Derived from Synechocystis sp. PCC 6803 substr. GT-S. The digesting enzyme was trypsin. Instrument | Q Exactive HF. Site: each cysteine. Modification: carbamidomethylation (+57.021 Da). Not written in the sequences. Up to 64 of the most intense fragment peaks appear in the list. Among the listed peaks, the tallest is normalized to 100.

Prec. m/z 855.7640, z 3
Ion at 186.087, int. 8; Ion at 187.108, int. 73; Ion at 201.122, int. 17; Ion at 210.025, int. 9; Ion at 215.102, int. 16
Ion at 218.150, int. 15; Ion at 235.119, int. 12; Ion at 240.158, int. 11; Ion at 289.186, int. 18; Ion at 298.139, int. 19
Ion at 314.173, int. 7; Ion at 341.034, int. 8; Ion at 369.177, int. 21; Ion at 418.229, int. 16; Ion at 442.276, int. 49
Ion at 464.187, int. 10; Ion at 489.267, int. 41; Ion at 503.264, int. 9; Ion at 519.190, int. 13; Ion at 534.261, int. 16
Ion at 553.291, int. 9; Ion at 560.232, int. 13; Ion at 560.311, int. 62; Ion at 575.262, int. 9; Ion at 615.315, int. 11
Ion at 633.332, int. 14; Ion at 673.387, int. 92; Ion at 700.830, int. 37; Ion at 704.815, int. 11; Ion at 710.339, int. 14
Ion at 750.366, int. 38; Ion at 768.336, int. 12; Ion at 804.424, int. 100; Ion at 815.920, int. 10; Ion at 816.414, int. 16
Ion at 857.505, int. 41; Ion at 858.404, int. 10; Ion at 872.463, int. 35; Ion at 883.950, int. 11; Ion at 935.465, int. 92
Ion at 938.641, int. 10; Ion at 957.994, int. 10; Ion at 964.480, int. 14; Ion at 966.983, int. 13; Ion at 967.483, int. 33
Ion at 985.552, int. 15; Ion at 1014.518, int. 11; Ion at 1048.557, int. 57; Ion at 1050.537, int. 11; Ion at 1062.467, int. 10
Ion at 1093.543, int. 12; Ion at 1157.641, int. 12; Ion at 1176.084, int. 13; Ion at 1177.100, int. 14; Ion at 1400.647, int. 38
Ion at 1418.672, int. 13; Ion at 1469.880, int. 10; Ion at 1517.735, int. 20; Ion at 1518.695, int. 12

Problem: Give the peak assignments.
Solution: 218.150 is y2 +AK; 289.186 is y3 +A; 418.229 is y4 +E; 489.267 is y5 +A; 560.311 is y6 +A; 673.387 is y7 +L; 804.424 is y8 +M; 935.465 is y9 +M; 1048.557 is y10 +L; 966.983 is y18^2+; 1176.084 is y22^2+; 215.102 is b2 +DV; 534.261 is b5 +TAF; 633.332 is b6 +V; 1418.672 is b13; 1517.735 is b14 +V; 815.920 is b15^2+ +L; 201.122 is y2-NH3; 957.994 is y18-H2O^2+; 298.139 is b3-H2O; 369.177 is b4-H2O; 615.315 is b6-H2O; 1400.647 is b13-H2O; 700.830 is b13-H2O^2+; 750.366 is b14-H2O^2+; 187.108 is a2; 235.119 is internal PH; 816.414 is b15^2+ isotope

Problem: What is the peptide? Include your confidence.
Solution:
* DVTAFVPHTYDATVLMMLAAEAAK (prob. 99%)